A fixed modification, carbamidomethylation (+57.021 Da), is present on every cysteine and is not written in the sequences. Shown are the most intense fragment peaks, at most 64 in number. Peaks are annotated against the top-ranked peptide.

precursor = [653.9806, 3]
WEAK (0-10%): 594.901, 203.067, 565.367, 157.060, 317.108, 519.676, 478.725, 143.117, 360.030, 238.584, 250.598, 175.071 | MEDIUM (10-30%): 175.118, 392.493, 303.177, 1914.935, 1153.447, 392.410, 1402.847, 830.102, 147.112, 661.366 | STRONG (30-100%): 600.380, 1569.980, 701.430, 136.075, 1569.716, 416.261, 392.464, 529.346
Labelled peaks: Imm-Y (136.075); a2 (175.071); y1 (175.118); b2 (203.067); y2 (303.177); b4 (317.108); y3 (416.261); y4 (529.346); y5 (600.380); y6 (701.430)
Leading candidate: SDGGFTYDTSDLTALLQR (0.90)
Monoisotopic mass: 1958.9222 Da
Mass error: -1.1 ppm
Bonds covered: 8 of 17
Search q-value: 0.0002
From protein: arginine--tRNA ligase (A0A3Q0KM63)
Residues: 181-198

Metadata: Sample species: Schistosoma mansoni. Experimental condition: material: esophageal fragment of adult worm; time: adult, 45 days after mouse infection. Digest: trypsin. These spectra were measured on Q Exactive HF.